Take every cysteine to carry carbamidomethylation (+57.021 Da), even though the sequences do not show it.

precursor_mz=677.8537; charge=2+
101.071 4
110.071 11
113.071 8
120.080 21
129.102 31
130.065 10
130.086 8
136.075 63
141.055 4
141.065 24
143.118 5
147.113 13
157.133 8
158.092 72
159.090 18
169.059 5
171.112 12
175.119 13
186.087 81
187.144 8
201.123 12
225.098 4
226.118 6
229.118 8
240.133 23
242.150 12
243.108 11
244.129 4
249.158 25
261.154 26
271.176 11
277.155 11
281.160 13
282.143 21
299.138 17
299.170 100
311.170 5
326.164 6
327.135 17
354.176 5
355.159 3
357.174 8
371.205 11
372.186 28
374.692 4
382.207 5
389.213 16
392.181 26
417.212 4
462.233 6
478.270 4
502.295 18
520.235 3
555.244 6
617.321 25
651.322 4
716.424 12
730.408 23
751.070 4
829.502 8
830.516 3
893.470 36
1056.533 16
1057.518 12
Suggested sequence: NALYYIDIQNK
Match probability: 0.99
Modifications: none | Monoisotopic mass: 1353.6929 Da | Bond coverage: 9 of 10 | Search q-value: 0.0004 | From protein: Uncharacterized protein (DASC09_049390, A0AAV5QSA6) | Protein positions: 87-97 | Measured neutral mass: 1353.693 Da | Order not shown by the fragments: N1-A2
Fragment matches: b3 299.170 | b2 186.087 | a2 158.092 | immonium Y 136.075 | y7 893.470 | y1-18 129.102 | y3-17 372.186 | y2 261.154 | int YID 392.181 | y5 617.321 | int LY-28 249.158 | y6 730.408 | b3-17 282.143 | y4 502.295 | int YY-28 299.138 | int YY 327.135 | y3 389.213 | y8 1056.533 | y1 147.113 | b3-18 281.160 | int ID-28 201.123 | int IQ 242.150 | y3-18 371.205 | int QN 243.108 | int LY 277.155 | a3 271.176 | y1-17 130.086 | int DIQ 357.174 | int ID 229.118 | b4 462.233 | int YYID 555.244 | b2-17 169.059 | immonium Q 101.071 | y2-17 244.129

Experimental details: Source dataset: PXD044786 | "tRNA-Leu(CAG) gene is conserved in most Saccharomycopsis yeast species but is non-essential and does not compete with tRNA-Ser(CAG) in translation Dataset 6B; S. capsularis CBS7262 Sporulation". The sample was sourced from Saccharomycopsis capsularis. Recorded for this sample: strain: CBS7262; material: cells; treatment: sporulation conditions; medium: YM agar; time: 24 days at 25°C. Enzymatic digestion was performed using trypsin. The measurements were made on Q Exactive. The software merged each recognised isotope cluster into one peak at charge 1.